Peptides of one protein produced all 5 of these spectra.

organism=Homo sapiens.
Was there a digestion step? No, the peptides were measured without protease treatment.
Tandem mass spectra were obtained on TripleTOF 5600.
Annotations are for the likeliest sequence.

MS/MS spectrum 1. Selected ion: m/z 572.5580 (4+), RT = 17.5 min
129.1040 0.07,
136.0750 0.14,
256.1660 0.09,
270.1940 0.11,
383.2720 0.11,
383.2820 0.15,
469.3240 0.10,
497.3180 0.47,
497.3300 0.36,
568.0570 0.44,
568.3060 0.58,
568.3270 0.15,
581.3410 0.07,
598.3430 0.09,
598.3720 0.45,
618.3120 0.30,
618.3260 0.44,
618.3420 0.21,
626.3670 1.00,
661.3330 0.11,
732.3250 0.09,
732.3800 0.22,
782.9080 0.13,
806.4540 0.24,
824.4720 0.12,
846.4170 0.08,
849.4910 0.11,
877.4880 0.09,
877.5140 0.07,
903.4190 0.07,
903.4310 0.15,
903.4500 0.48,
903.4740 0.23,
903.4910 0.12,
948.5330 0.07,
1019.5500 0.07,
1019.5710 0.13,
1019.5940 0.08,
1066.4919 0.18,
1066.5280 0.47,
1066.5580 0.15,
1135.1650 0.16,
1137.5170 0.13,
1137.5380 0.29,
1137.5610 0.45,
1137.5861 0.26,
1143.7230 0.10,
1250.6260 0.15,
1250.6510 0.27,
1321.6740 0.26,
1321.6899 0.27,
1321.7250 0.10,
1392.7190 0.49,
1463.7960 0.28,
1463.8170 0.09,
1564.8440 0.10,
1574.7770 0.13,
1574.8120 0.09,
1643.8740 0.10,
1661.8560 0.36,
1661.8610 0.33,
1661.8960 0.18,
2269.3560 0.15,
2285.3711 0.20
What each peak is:
136.0750	imm Y
256.1660	int(AAI)
270.1940	b2
383.2720	b3
469.3240	a4
497.3180	b4
568.0570	p-H2O^4
568.3060	p-NH3^4
598.3720	a5
618.3260	y5
626.3670	b5
661.3330	y12^2
732.3800	y14^2
782.9080	y15^2
806.4540	b7-H2O
824.4720	b7
846.4170	y7
877.4880	b8-H2O
903.4500	y8
948.5330	b9-H2O
1019.5710	b10-H2O
1066.5280	y9
1137.5610	y10
1250.6260	y11
1321.6740	y12
1392.7190	y13
1661.8560	y16
Possible peptides:
1. RIINEPTAAAIAYGLDKREGE [high]

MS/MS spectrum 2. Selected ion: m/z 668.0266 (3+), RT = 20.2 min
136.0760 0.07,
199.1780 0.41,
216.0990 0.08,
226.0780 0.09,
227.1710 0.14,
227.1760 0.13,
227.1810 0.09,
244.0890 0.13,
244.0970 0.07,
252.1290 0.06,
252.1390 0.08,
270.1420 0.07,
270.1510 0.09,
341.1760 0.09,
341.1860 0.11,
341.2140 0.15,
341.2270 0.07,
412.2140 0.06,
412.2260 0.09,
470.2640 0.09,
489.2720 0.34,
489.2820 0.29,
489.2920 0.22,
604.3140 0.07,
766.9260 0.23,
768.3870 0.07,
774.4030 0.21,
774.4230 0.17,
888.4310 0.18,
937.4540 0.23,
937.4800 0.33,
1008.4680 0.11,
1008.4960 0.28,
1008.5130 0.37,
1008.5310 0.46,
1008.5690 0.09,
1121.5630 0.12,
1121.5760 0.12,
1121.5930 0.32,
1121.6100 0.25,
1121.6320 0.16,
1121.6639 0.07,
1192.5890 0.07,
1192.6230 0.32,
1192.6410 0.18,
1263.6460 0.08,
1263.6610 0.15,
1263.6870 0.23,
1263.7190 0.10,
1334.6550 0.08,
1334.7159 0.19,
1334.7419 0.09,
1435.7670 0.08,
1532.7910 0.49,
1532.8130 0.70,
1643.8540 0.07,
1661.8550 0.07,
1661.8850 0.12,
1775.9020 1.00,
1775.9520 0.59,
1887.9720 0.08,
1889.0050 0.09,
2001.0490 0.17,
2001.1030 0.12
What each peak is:
136.0760	imm Y
199.1780	a2
227.1760	b2
341.1860	int(PTAA)
341.2140	b3
470.2640	b4
489.2820	y4
604.3140	y5
774.4030	y7
937.4800	y8
1008.5130	y9
1121.5930	y10
1192.6410	y11
1263.6610	y12
1334.7159	y13
1435.7670	y14
1532.8130	y15
1643.8540	y16-H2O
1661.8550	y16
1775.9020	y17
1889.0050	y18
Possible peptides:
1. IINEPTAAAIAYGLDKREG [high]

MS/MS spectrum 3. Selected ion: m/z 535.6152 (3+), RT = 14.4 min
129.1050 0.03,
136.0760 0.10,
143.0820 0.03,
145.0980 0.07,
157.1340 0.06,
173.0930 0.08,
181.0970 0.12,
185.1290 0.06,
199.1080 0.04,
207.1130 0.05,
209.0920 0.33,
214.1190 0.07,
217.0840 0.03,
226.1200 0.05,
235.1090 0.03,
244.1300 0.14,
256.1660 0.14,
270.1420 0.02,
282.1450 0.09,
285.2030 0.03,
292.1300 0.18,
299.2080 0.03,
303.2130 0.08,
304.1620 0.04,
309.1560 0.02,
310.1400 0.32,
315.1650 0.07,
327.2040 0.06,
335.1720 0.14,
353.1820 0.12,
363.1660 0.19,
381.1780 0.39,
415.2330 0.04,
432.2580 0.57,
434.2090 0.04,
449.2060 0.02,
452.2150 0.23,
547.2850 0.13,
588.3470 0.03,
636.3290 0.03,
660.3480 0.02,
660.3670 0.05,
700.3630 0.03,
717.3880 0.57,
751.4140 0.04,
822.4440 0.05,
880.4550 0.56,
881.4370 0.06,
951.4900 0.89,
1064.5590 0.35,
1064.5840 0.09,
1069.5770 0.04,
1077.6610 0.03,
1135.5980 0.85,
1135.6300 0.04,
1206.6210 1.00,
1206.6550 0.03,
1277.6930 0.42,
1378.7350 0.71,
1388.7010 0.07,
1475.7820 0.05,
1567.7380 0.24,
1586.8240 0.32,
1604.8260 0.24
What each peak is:
136.0760	imm Y
143.0820	int(AA)
145.0980	int(TA-CO)
157.1340	int(AI-CO)
173.0930	int(TA)
185.1290	int(AI)
199.1080	a2
207.1130	int(AY-CO)
209.0920	b2-H2O
214.1190	int(AAA)
235.1090	int(AY)
244.1300	int(DK)
256.1660	int(AAI)
285.2030	int(KR)
292.1300	int(AYG)
304.1620	y2
310.1400	b3-H2O
315.1650	int(TAAA)
327.2040	int(AAAI)
381.1780	b4-H2O
415.2330	y3-NH3
432.2580	y3
449.2060	int(YGLD)
452.2150	b5-H2O
547.2850	y4
636.3290	b7-H2O
660.3670	y5
700.3630	y6-NH3
717.3880	y6
880.4550	y7
951.4900	y8
1064.5840	y9
1135.5980	y10
1206.6550	y11
1277.6930	y12
1378.7350	y13
1475.7820	y14
1604.8260	p
Possible peptides:
1. EPTAAAIAYGLDKRE [high]

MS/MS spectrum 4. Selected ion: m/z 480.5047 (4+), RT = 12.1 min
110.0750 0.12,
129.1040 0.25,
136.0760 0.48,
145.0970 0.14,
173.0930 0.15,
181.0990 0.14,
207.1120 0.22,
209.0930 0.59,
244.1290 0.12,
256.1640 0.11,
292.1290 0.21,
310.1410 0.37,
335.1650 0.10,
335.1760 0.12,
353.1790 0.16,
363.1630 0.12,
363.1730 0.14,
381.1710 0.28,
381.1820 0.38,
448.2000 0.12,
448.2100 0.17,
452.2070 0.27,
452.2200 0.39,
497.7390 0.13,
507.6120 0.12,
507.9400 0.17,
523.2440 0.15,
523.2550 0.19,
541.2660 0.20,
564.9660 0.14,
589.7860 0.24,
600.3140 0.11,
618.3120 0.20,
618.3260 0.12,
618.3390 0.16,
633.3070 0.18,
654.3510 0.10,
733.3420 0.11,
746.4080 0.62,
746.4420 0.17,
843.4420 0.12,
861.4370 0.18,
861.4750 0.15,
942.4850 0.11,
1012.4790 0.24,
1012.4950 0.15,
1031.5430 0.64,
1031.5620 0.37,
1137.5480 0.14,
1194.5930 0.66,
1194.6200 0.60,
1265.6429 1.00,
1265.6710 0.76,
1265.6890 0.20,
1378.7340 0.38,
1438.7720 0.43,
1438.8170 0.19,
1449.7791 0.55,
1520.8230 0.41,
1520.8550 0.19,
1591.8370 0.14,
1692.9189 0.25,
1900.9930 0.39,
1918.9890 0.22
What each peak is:
129.1040	y1-H2O
136.0760	imm Y
145.0970	int(TA-CO)
173.0930	int(TA)
209.0930	b2-H2O
244.1290	int(DK)
292.1290	int(AYG)
310.1410	b3-H2O
381.1820	b4-H2O
452.2200	b5-H2O
507.6120	y14^3
523.2550	b6-H2O
541.2660	b6
564.9660	y16^3
600.3140	y5-H2O
618.3260	y5
654.3510	b7
746.4080	y6
843.4420	y7-H2O
861.4370	y7
1031.5430	y9
1194.6200	y10
1265.6429	y11
1378.7340	y12
1449.7791	y13
1520.8230	y14
1591.8370	y15
1692.9189	y16
1918.9890	p
Possible peptides:
1. EPTAAAIAYGLDKREGEK [high]

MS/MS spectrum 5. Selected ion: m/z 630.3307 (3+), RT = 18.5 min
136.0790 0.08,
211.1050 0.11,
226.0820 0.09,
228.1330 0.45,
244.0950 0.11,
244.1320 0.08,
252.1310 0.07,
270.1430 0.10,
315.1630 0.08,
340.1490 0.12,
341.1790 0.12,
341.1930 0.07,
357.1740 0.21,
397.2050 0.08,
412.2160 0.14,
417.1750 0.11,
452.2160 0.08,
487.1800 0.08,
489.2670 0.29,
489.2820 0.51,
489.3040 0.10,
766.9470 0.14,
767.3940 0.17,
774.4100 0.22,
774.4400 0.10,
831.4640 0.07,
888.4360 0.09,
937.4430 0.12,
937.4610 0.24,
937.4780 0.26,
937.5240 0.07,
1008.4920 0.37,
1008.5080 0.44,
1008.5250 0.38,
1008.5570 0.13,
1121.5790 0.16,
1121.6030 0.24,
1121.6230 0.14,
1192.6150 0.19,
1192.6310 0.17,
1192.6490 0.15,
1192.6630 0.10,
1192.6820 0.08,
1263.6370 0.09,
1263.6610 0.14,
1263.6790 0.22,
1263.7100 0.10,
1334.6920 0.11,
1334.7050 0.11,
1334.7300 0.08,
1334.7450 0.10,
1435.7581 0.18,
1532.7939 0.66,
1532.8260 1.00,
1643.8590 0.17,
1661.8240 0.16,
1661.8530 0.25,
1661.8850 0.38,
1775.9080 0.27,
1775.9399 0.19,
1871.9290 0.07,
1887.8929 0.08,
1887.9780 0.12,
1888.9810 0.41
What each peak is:
211.1050	b2-NH3
228.1330	b2
270.1430	int(PTA)
340.1490	b3-NH3
341.1790	int(PTAA)
357.1740	b3
412.2160	int(PTAAA)
489.2820	y4
774.4100	y7
888.4360	y17^2
937.4780	y8
1008.5080	y9
1121.6030	y10
1192.6310	y11
1263.6610	y12
1334.7050	y13
1435.7581	y14
1532.7939	y15
1643.8590	y16-H2O
1661.8530	y16
1775.9080	y17
1888.9810	p
Possible peptides:
1. INEPTAAAIAYGLDKREG [high]

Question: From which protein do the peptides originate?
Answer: Endoplasmic reticulum chaperone BiP (HSPA5, P11021).

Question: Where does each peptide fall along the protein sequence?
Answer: RIINEPTAAAIAYGLDKREGE (197-217), IINEPTAAAIAYGLDKREG (198-216), INEPTAAAIAYGLDKREG (199-216), EPTAAAIAYGLDKRE (201-215), EPTAAAIAYGLDKREGEK (201-218).

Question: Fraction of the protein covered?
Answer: Coverage = 22/654 residues = 3%.